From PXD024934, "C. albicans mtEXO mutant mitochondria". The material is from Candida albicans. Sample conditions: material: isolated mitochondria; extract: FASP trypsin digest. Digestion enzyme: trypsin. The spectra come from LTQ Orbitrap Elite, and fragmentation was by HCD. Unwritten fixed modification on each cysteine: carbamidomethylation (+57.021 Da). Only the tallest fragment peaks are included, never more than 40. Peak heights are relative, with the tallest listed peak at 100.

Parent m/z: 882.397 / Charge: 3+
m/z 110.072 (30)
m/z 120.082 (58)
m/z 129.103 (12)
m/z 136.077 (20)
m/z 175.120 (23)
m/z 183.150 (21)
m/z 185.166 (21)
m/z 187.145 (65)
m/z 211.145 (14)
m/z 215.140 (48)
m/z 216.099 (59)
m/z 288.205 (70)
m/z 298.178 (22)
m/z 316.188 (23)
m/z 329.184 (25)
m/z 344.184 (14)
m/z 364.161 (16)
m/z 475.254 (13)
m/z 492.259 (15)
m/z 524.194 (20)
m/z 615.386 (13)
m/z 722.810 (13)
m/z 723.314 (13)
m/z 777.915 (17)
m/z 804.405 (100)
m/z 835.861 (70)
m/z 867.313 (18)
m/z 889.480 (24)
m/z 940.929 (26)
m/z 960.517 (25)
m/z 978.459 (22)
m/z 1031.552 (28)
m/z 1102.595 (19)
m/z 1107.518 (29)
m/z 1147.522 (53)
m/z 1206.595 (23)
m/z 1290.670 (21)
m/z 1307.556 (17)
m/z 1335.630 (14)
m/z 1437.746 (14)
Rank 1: FGDNSMIPIPEHCPMDPTNPYGR, 90%
PTMs: only the fixed ones
Chemical formula: C114H169N31O36S3
Calculated mass: 2644.1509 Da
Matched intensity: 41%
Protein: Bifunctional protein GAL10 (GAL10, A0A1D8PCN0)
Organism: Candida albicans
Measured neutral mass: 2644.169 Da
Residues the ladder does not order: F1-I7, P8-I9, P10-E11, P14-D16, P17-N19, P20-G22
Peak annotations:
- Imm-H, 110.072
- Imm-F, 120.082
- Imm-Y, 136.077
- y1+, 175.120
- internal PEH, 364.161
- y4+, 492.259
- internal PEHC, 524.194
- y12++, 722.810
- y12++ isotope, 723.314
- y7+, 804.405
- y14++, 835.861
- y16++, 940.929
- y10+, 1147.522
- y11+, 1307.556